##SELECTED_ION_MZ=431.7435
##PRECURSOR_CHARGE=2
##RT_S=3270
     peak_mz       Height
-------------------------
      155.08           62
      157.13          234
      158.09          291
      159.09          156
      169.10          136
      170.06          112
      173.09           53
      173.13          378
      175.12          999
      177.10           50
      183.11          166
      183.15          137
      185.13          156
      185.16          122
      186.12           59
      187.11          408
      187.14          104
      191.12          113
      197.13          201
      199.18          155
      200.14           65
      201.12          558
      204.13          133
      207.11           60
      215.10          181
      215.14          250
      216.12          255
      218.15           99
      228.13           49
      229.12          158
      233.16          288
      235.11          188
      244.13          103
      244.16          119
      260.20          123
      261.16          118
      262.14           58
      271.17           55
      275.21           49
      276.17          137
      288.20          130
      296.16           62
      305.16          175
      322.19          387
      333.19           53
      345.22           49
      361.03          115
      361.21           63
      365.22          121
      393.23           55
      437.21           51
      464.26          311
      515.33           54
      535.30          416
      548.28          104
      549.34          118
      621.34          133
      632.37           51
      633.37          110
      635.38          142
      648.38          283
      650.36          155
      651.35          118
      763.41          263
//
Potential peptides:
- VDLAAAFR - 99%
Mods: none
Formula: C39H63N11O11
Calculated monoisotopic mass: 861.4709 Da
Intensity explained: 35%
Bond coverage: 7 of 7
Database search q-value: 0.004
Matched peaks: 158.09 is y1-NH3; 175.12 is y1; 187.11 is a2; 215.10 is b2; 305.16 is y2-NH3; 322.19 is y2; 393.23 is y3; 464.26 is y4; 535.30 is y5; 648.38 is y6; 763.41 is y7

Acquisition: Protease used: trypsin. The fragmentation method was HCD, and the measurements were made on Q Exactive HF.